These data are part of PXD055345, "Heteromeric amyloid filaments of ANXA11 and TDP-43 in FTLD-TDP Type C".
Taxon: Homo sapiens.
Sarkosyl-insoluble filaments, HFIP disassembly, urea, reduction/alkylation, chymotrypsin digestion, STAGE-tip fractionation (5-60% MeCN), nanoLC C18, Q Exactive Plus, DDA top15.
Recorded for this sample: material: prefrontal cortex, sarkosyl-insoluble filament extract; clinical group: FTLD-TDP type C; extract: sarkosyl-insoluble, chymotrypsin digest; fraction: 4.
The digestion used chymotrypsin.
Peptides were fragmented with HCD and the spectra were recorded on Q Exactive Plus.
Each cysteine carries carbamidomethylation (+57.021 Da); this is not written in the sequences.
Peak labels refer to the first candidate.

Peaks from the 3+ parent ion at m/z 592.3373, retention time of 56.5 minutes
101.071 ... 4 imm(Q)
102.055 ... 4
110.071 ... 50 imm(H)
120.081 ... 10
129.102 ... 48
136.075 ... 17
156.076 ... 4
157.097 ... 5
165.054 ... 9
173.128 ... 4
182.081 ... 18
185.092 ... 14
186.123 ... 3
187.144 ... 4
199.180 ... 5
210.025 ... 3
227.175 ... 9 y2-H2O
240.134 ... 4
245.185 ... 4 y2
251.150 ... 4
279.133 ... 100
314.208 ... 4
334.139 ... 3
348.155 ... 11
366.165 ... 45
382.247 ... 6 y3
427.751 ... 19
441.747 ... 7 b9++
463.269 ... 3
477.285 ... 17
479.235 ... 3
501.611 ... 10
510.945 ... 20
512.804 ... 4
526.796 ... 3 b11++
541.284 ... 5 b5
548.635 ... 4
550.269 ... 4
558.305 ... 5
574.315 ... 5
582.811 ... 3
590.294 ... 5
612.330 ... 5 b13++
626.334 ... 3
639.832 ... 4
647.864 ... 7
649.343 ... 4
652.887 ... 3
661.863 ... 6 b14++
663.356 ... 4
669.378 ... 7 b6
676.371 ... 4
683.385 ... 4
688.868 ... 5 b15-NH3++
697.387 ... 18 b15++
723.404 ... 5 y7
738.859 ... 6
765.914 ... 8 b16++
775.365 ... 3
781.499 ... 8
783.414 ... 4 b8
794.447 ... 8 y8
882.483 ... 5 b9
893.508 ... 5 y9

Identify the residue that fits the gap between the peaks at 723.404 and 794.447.
Subtraction gives 71.043, which matches the residue mass of alanine (A) (71.037).

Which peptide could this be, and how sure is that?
{"AQRNAKGGVVAGNVAHIL": "near certain, 99%"}

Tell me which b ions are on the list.
b5, b6, b8, b9, b11, b13, b14, b15 and b16.

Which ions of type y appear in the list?
y2, y3, y7, y8 and y9.